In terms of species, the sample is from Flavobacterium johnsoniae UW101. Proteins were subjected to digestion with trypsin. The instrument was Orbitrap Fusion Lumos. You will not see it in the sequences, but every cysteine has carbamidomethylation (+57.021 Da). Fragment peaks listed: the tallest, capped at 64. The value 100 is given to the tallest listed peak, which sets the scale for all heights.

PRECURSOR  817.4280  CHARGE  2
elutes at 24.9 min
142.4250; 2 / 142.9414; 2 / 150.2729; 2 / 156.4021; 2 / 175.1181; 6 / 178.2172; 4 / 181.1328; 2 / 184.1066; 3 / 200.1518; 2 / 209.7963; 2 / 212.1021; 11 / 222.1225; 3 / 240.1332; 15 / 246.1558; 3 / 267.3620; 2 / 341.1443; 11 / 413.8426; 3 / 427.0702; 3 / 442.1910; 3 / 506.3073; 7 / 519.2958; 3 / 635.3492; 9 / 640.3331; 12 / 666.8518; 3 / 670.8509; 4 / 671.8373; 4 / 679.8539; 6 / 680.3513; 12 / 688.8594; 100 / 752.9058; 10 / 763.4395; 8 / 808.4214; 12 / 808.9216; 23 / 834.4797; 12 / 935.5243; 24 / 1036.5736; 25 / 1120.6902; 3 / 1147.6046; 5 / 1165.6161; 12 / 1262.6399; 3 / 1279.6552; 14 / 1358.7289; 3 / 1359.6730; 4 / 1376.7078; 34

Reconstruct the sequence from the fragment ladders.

The neutral mass calculated from the precursor m/z 817.4280 and charge 2+ is 1632.841 Da.

y-ion ladder, read starting at the C-terminus, from H2O plus a proton (19.018):
y1 175.1181: +156.1003 = R
y2 246.1558: +71.0377 = A
y4 506.3073: +260.1515 = a gap that fits F + L/I (order open)
y5 635.3492: +129.0419 = E
y6 763.4395: +128.0903 = K
y7 834.4797: +71.0402 = A
y8 935.5243: +101.0446 = T
y9 1036.5736: +101.0493 = T
y10 1165.6161: +129.0425 = E
y11 1279.6552: +114.0391 = N
y12 1376.7078: +97.0526 = P
The gap from the last y ion to the whole peptide (MH+) is 257.14, which corresponds to a gap that fits E + K, or R + T (order open)

Together the steps give [gap 257.14]PNETTAKE[gap 260.1515]AR, with each open stretch written as its mass.

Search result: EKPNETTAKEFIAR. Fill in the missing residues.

257.14 Da is EK, whose residues add up to 257.138.
260.1515 Da is FI, whose residues add up to 260.152.
Peptide mass: 1632.847 Da (calculated).

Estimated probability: 99%
Fragment ions: 175.1181 -> y1, 184.1066 -> internal PN-CO, 212.1021 -> internal PN, 240.1332 -> b2-H2O, 246.1558 -> y2, 341.1443 -> internal PNE, 442.1910 -> internal PNET, 506.3073 -> y4, 635.3492 -> y5, 640.3331 -> y11(2+), 679.8539 -> y12-H2O(2+), 680.3513 -> y12-NH3(2+), 688.8594 -> y12(2+), 752.9058 -> y13(2+), 763.4395 -> y6, 808.4214 -> prec-H2O(2+), 808.9216 -> prec-NH3(2+), 834.4797 -> y7, 935.5243 -> y8, 1036.5736 -> y9, 1147.6046 -> y10-H2O, 1165.6161 -> y10, 1262.6399 -> y11-NH3, 1279.6552 -> y11, 1359.6730 -> y12-NH3, 1376.7078 -> y12